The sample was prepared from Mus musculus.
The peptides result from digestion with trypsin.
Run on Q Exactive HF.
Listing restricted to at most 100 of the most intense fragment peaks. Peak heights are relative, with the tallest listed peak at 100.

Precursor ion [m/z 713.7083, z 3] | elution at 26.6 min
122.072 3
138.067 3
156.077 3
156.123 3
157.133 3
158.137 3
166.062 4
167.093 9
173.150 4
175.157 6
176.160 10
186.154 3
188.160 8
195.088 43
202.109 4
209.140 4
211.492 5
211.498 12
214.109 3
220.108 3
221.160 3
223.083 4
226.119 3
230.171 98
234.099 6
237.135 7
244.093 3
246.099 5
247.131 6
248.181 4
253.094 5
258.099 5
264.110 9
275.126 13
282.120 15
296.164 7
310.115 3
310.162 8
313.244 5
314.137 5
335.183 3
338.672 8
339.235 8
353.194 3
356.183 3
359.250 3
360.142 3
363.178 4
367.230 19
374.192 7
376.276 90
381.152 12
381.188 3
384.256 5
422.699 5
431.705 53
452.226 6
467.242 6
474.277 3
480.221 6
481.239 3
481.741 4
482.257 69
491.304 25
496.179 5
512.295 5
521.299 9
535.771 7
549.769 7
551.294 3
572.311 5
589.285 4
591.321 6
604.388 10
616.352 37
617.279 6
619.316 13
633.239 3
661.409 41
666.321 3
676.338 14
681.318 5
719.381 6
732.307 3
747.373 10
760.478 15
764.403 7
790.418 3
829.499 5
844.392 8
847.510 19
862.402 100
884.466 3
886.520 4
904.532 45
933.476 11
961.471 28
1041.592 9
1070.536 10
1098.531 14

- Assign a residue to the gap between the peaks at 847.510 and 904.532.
  Taking the difference yields 57.022, in agreement with glycine (G), residue mass 57.021.

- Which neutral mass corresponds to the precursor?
  By the relation M = (m/z − 1.00728) × 3, M is 2138.103 Da.

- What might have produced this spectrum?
  - [TMT6plex]-HDHGADVHHGSVGLDK[TMT6plex]: high

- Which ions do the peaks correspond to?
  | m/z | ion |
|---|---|
| 376.276 | y1 |
| 491.304 | y2 |
| 604.388 | y3 |
| 661.409 | y4 |
| 760.478 | y5 |
| 847.510 | y6 |
| 904.532 | y7 |
| 1041.592 | y8 |
| 521.299 | y8++ |
| 367.230 | b1 |
| 482.257 | b2 |
| 619.316 | b3 |
| 310.162 | b3++ |
| 676.338 | b4 |
| 338.672 | b4++ |
| 747.373 | b5 |
| 374.192 | b5++ |
| 862.402 | b6 |
| 431.705 | b6++ |
| 961.471 | b7 |
| 481.239 | b7++ |
| 1098.531 | b8 |
| 549.769 | b8++ |
| 359.250 | y1-NH3 |
| 474.277 | y2-NH3 |
| 829.499 | y6-H2O |
| 886.520 | y7-H2O |
| 512.295 | y8-H2O++ |
| 844.392 | b6-H2O |
| 422.699 | b6-H2O++ |
| 681.318 | b11-H2O++ |
| 339.235 | a1 |
| 591.321 | a3 |
| 719.381 | a5 |
| 933.476 | a7 |
| 1070.536 | a8 |
| 167.093 | int HG-CO |
| 195.088 | int HG |
| 209.140 | int VH-CO |
| 237.135 | int VH |
| 244.093 | int GAD |
| 247.131 | int HH-CO |
| 253.094 | int DH |
| 264.110 | int HGS-H2O |
| 275.126 | int HH |
| 282.120 | int HGS |
| 310.115 | int DHG |
| 381.152 | int DHGA |
| 381.188 | int HGSV |
| 230.171 | whole tag |

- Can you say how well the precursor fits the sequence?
  We calculate m/z 713.7080, so the error is +0.4 ppm.